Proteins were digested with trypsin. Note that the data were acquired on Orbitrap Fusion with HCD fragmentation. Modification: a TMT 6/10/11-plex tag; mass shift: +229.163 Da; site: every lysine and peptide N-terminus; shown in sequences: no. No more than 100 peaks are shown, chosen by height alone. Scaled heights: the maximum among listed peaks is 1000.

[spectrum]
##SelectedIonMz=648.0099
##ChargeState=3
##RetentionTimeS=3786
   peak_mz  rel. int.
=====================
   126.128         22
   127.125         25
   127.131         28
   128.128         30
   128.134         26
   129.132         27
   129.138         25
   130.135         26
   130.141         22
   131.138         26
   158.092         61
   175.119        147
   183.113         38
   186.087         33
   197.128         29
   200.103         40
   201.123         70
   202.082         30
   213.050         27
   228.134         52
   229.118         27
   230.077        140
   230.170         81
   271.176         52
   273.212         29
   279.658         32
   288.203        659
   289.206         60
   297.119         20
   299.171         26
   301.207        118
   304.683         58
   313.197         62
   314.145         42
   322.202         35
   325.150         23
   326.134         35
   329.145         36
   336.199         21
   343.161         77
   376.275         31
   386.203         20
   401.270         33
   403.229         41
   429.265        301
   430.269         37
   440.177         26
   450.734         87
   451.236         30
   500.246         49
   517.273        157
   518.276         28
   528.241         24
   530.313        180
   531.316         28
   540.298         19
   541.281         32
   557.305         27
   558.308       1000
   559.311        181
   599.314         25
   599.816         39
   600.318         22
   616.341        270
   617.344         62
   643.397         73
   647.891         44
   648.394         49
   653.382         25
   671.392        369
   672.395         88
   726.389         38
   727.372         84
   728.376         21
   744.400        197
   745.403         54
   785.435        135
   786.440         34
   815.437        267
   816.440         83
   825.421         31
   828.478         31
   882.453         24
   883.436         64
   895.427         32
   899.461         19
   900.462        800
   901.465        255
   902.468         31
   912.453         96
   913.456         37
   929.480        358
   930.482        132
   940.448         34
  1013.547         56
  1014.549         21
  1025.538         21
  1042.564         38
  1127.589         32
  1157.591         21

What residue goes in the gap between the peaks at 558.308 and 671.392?
The residue matching the gap of 113.084 is leucine or isoleucine (L/I), residue mass 113.084.

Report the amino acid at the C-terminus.
The residue is arginine (R).

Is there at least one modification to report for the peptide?
No modifications to list.

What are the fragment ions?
[(175.119, "y1 +R"), (288.203, "y2 +L"), (403.229, "y3 +D"), (517.273, "y4 +N"), (616.341, "y5 +V"), (744.400, "y6 +Q"), (815.437, "y7 +A"), (929.480, "y8 +N"), (1042.564, "y9 +L"), (1157.591, "y10 +D"), (301.207, "b1 +A"), (429.265, "b2 +Q"), (558.308, "b3 +E"), (671.392, "b4 +I"), (785.435, "b5 +N"), (900.462, "b6 +D"), (1013.547, "b7 +L"), (1127.589, "b8 +N"), (158.092, "y1-NH3"), (271.176, "y2-NH3"), (386.203, "y3-NH3"), (500.246, "y4-NH3"), (599.314, "y5-NH3"), (726.389, "y6-H2O"), (727.372, "y6-NH3"), (912.453, "y8-NH3"), (1025.538, "y9-NH3"), (540.298, "b3-H2O"), (541.281, "b3-NH3"), (653.382, "b4-H2O"), (882.453, "b6-H2O"), (883.436, "b6-NH3"), (273.212, "a1"), (401.270, "a2"), (530.313, "a3"), (643.397, "a4"), (186.087, "int NA"), (200.103, "int AQ"), (201.123, "int DL-CO"), (202.082, "int ND-CO"), (228.134, "int IN"), (229.118, "int DL"), (230.077, "int ND"), (299.171, "int LNA"), (314.145, "int NAQ"), (329.145, "int VND"), (343.161, "int IND"), (230.170, "tag ion"), (126.128, "reporter"), (127.125, "reporter"), (127.131, "reporter"), (128.128, "reporter"), (128.134, "reporter"), (129.132, "reporter"), (129.138, "reporter"), (130.135, "reporter"), (130.141, "reporter"), (131.138, "reporter"), (289.206, "y2 13C"), (430.269, "b2 13C"), (518.276, "y4 13C"), (531.316, "a3 13C"), (559.311, "b3 13C"), (617.344, "y5 13C"), (672.395, "b4 13C"), (728.376, "y6-NH3 13C"), (745.403, "y6 13C"), (786.440, "b5 13C"), (816.440, "y7 13C"), (901.465, "b6 13C"), (902.468, "b6 13C2"), (913.456, "y8-NH3 13C"), (930.482, "y8 13C"), (1014.549, "b7 13C")]

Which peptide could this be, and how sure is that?
* AQEINDLNAQVNDLR: 0.99

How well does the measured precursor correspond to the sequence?
The calculated m/z comes out at 648.0112, for an error of -2.1 ppm.

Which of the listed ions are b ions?
b1, b2, b3, b4, b5, b6, b7 and b8.